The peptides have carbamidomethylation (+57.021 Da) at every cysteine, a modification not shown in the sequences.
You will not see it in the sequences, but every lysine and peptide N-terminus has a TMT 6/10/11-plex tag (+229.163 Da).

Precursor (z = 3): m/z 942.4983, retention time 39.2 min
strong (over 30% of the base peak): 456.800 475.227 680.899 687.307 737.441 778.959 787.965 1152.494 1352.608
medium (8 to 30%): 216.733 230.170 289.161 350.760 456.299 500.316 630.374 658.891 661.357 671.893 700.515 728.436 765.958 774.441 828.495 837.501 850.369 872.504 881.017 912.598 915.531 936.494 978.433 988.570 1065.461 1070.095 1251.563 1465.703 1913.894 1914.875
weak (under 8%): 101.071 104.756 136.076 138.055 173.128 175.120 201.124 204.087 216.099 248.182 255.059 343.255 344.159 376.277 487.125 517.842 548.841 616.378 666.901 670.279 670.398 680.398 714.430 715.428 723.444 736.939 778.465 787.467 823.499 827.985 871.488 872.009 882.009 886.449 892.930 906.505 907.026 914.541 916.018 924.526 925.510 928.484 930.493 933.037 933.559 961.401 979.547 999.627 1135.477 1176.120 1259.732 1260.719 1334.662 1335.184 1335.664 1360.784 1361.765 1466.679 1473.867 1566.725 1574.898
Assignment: LKPDSPYTITVSSQYPDGEGGR 99%
Mods: only the fixed ones
Formula: C119[13C]8H199N29[15N]2O41
Calculated monoisotopic mass: 2824.4649 Da
Matched intensity: 79%
Cleavages seen: 17 of 21
Order not fixed by the main ion series: P3-D4, P16-D17, G18-E19
Ions assigned:
m/z 101.071: imm. Q
m/z 136.076: imm. Y
m/z 173.128: internal-TV-CO
m/z 175.120: y1
m/z 201.124: internal-TV
m/z 216.099: internal-SQ
m/z 230.170: intact tag
m/z 289.161: y3
m/z 343.255: b1
m/z 344.159: y7++
m/z 350.760: b2++
m/z 456.800: b4++
m/z 475.227: y5
m/z 500.316: b5++
m/z 548.841: b6++
m/z 630.374: b7++
m/z 670.279: y7-NH3
m/z 671.893: b8-H2O++
m/z 680.899: b8++
m/z 687.307: y7
m/z 700.515: b2
m/z 728.436: b9-H2O++
m/z 737.441: b9++
m/z 778.959: b10-H2O++
m/z 787.965: b10++
m/z 828.495: b11-H2O++
m/z 837.501: b11++
m/z 850.369: y8
m/z 872.009: b12-H2O++
m/z 872.504: b12-NH3++
m/z 881.017: b12++
m/z 912.598: b4
m/z 915.531: b13-H2O++
m/z 916.018: b13-NH3++
m/z 924.526: b13++
m/z 936.494: prec-H2O+++
m/z 961.401: y9-NH3
m/z 978.433: y9
m/z 979.547: b14-H2O++
m/z 988.570: b14++
m/z 999.627: b5
m/z 1065.461: y10
m/z 1070.095: b15++
m/z 1135.477: y11-NH3
m/z 1152.494: y11
m/z 1176.120: b17++
m/z 1251.563: y12
m/z 1259.732: b7
m/z 1352.608: y13
m/z 1360.784: b8
m/z 1465.703: y14
m/z 1473.867: b9
m/z 1566.725: y15
m/z 1913.894: y18

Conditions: The sample comes from Rattus norvegicus. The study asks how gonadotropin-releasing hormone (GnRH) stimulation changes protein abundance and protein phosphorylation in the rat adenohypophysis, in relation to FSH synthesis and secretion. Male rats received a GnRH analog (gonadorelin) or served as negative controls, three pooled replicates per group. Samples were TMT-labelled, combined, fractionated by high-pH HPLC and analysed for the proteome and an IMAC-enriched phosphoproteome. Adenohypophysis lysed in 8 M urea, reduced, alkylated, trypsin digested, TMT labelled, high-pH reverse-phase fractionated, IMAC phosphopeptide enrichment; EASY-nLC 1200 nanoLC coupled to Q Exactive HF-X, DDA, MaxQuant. Recorded for this sample: material: adenohypophysis; multiplexed conditions: negative control and GnRH (gonadorelin) treated. The digest was prepared with trypsin. The fragments were produced by HCD.